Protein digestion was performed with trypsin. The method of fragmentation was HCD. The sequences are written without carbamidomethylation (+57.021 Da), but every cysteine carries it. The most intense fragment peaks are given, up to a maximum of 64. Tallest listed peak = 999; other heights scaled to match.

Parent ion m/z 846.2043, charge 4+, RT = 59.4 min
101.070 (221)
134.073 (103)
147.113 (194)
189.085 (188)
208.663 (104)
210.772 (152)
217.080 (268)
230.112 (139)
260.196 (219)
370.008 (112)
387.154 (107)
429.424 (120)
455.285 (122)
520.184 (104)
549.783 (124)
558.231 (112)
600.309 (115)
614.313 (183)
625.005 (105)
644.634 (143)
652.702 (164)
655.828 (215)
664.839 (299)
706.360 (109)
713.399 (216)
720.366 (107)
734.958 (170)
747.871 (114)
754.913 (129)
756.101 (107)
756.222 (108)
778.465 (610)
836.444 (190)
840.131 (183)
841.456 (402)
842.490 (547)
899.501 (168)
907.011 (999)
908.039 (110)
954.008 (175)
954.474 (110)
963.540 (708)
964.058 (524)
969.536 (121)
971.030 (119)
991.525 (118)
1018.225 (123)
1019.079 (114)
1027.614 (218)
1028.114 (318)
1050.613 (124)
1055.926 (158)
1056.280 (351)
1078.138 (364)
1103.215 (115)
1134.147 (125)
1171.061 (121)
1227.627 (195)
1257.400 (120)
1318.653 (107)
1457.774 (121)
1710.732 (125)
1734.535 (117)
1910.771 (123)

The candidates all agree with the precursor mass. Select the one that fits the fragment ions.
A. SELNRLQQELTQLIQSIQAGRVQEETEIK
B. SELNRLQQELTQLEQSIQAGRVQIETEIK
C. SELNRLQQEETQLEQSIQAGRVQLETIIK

C fits best.

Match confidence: confident
Peak annotations: 101.070 (imm. Q), 147.113 (y1), 189.085 (a2), 217.080 (b2), 260.196 (y2), 387.154 (int. QEE), 549.783 (b9 2+), 600.309 (b5), 614.313 (b10 2+), 655.828 (b11-H2O 2+), 664.839 (b11 2+), 713.399 (b6), 734.958 (y13 2+), 778.465 (y14 2+), 841.456 (b7), 842.490 (y15 2+), 907.011 (y16 2+), 963.540 (y17 2+), 1018.225 (y26 3+), 1019.079 (y18-NH3 2+), 1055.926 (y27 3+)